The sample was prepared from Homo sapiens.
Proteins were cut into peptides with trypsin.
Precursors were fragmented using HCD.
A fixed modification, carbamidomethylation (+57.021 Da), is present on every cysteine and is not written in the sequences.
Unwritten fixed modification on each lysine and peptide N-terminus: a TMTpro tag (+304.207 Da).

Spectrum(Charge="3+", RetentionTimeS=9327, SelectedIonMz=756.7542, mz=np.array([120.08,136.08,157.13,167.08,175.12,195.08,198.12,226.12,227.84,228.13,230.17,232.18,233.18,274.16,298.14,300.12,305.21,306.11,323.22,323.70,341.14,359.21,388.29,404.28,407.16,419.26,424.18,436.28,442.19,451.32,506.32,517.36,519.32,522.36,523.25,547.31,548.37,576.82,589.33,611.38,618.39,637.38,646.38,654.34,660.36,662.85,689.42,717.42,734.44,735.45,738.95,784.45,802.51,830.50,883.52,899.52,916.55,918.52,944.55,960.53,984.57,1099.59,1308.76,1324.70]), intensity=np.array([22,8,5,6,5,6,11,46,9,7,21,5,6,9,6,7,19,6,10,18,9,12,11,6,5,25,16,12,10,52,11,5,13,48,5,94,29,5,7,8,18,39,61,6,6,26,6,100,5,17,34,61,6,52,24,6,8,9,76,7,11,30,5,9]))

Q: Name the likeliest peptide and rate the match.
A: NQVALNPQN[+0.9840]TVFDAK 0.98

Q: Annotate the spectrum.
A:
y1 +K: 451.32
y2 +A: 522.36
y3 +D: 637.38
y4 +F: 784.45
y5 +V: 883.52
y6 +T: 984.57
y7 +N[+0.9840]: 1099.59
y9 +PQ: 1324.70
y9^2: 662.85
b1 +N: 419.26
b2 +Q: 547.31
b3 +V: 646.38
b4 +A: 717.42
b5 +L: 830.50
b6 +N: 944.55
y9-NH3^2: 654.34
a2: 519.32
a3: 618.39
a4: 689.42
a5: 802.51
a6: 916.55
internal PQ-CO: 198.12
internal PQ: 226.12
internal QV: 228.13
internal PQN[+0.9840]: 341.14
internal PQN[+0.9840]T: 442.19
Imm-F: 120.08
whole tag: 305.21

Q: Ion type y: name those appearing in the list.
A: y1, y2, y3, y4, y5, y6, y7 and y9.

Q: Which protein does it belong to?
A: Heat shock 70 kDa protein 1A (HSPA1A, P0DMV8), residues 57 to 71.